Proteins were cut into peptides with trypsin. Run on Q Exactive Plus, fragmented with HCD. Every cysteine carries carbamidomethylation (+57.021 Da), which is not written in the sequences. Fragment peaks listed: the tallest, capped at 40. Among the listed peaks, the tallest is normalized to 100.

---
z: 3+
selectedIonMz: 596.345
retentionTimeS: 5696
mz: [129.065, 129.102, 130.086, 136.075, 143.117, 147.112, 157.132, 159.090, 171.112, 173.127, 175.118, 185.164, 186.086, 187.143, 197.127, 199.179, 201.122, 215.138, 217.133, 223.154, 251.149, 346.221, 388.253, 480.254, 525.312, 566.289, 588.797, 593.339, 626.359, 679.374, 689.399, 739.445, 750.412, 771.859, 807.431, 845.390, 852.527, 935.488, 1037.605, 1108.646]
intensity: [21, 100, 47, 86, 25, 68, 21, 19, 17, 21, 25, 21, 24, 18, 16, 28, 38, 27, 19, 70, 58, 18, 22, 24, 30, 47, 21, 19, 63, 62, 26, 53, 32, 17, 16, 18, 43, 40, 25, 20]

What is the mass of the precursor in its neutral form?
1786.013 Da, which is the difference m/z − 1.00728 multiplied by 3.

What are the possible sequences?
HILSN[Deamidated]LAGQLITHGAIK, high, 95%

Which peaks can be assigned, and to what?
147.112: y1; 388.253: y4; 525.312: y5; 626.359: y6; 739.445: y7; 852.527: y8; 1037.605: y10; 1108.646: y11; 251.149: b2; 566.289: b5; 679.374: b6; 750.412: b7; 807.431: b8; 935.488: b9; 129.102: y1-18; 130.086: y1-17; 346.221: b3-18; 217.133: b4-18^2; 223.154: a2; 129.065: internal AG; 173.127: internal LS-28; 186.086: internal GQ; 187.143: internal IT-28; 197.127: internal IT-18; 201.122: internal LS; 215.138: internal IT

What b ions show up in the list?
b2, b5, b6, b7, b8 and b9.

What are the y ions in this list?
y1, y4, y5, y6, y7, y8, y10 and y11.

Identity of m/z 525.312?
mz=525.312; ion=y5; description=the last 5 residues (HGAIK), charge 1+

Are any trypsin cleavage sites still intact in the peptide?
Zero.